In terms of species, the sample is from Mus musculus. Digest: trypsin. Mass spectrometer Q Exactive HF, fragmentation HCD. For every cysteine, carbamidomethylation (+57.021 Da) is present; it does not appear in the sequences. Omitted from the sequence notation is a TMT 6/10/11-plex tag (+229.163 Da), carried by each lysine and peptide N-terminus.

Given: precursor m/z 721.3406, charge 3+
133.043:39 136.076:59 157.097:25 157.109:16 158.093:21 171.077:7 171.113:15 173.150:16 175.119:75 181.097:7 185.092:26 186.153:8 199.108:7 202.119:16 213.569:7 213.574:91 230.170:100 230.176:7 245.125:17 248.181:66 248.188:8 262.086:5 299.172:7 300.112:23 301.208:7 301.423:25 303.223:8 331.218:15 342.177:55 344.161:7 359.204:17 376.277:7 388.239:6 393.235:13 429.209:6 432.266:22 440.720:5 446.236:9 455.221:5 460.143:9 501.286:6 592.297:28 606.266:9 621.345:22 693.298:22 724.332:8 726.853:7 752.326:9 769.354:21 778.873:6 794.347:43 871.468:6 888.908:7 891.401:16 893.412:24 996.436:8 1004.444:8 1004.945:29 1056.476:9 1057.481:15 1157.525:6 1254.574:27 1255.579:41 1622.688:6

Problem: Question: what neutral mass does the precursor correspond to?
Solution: 2161.000 Da, which is the difference m/z − 1.00728 multiplied by 3.

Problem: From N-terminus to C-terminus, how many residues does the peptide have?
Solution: 16 amino acid residues.

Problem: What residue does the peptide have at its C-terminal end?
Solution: Arginine [R].

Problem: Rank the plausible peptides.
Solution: TTCCRPTYVTSCSPSR (99%)

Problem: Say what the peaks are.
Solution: 133.04 -> C(cam) immonium | 136.08 -> Y immonium | 157.10 -> int(SP-CO) | 157.11 -> y1-H2O | 158.09 -> y1-NH3 | 171.11 -> int(PT-CO) | 175.12 -> y1 | 181.10 -> int(PT-H2O) | 185.09 -> int(SP) | 199.11 -> int(PT) | 230.17 -> intact tag | 245.13 -> y2-NH3 | 262.09 -> int(TC) | 303.22 -> a1 | 331.22 -> b1 | 342.18 -> y3-NH3 | 359.20 -> y3 | 429.21 -> y4-NH3 | 432.27 -> b2 | 446.24 -> y4 | 592.30 -> b3 | 606.27 -> y5 | 693.30 -> y6 | 724.33 -> a4 | 752.33 -> b4 | 778.87 -> b11++ | 794.35 -> y7 | 891.40 -> b5-NH3 | 893.41 -> y8 | 1056.48 -> y9 | 1157.53 -> y10 | 1254.57 -> y11 | 1255.58 -> y11 M+1

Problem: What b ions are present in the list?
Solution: b1, b2, b3, b4 and b11.

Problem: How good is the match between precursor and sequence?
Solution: Using the theoretical m/z of 721.3379, one obtains an error of +3.8 ppm.